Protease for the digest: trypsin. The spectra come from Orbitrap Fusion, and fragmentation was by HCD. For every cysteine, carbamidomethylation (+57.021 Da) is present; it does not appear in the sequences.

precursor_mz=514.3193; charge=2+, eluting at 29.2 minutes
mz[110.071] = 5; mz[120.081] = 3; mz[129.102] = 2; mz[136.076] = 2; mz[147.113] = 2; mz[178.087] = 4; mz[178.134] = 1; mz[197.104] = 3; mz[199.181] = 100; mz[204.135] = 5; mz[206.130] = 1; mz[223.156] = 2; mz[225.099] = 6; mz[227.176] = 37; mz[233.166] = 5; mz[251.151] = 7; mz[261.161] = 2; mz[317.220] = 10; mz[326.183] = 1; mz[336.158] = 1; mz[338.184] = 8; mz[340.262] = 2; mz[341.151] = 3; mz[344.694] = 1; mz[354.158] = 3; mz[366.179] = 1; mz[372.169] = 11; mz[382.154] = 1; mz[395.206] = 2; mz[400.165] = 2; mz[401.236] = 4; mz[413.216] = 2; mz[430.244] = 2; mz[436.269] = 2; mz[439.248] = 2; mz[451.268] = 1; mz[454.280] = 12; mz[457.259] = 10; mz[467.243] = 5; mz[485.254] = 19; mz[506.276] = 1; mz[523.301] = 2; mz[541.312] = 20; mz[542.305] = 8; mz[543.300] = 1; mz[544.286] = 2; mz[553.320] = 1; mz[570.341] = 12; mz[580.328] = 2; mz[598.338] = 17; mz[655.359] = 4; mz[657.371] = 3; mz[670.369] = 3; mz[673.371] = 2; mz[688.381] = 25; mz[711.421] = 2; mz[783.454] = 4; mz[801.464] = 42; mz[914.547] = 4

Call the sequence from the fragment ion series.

In neutral form, the 2+ precursor at m/z 514.3193 has a mass of 1026.624 Da.

Starting from water plus a proton (19.018), the y series reads from the C-terminus:
y1 147.113: +128.095 = K
y2 204.135: +57.022 = G
y3 317.220: +113.085 = L/I
y4 454.280: +137.060 = H
y5 541.312: +87.032 = S
y6 688.381: +147.069 = F
y7 801.464: +113.083 = L/I
y8 914.547: +113.083 = L/I
From the last y ion to the intact peptide (MH+): 113.08 = L/I

We read the b series from the N-terminus, starting from a proton (1.007):
b2 227.176: +226.169 = possibly L/I + L/I
b3 340.262: +113.086 = L/I
b? 711.421: +371.159 = a stretch of undetermined residues
Last b -> MH+ - H2O (whole peptide): 298.20 = a stretch of undetermined residues

The matched sequence, LILFSHLGK, has a theoretical mass of 1026.623 Da. The masses do not tell L from I, so that choice is not read from the ladders.

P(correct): 99%
Interpreted peaks:
  199.18 a2
  801.46 y7
  227.18 b2
  688.38 y6
  541.31 y5
  485.25 LFSH internal
  454.28 y4
  372.17 FSH internal
  317.22 y3
  338.18 SHL internal
  251.15 HL internal
  225.10 SH internal
  233.17 LF-CO internal
  204.14 y2
  110.07 imm. H
  401.24 y7^2+
  783.45 y7-H2O
  914.55 y8
  354.16 FSH-H2O internal
  197.10 SH-CO internal
  120.08 imm. F
  670.37 y6-H2O
  340.26 b3
  223.16 HL-CO internal
  129.10 y1-H2O
  147.11 y1
  261.16 LF internal
  523.30 y5-H2O
  395.21 SHLG internal
  436.27 y4-H2O
  711.42 b6
  344.69 y6^2+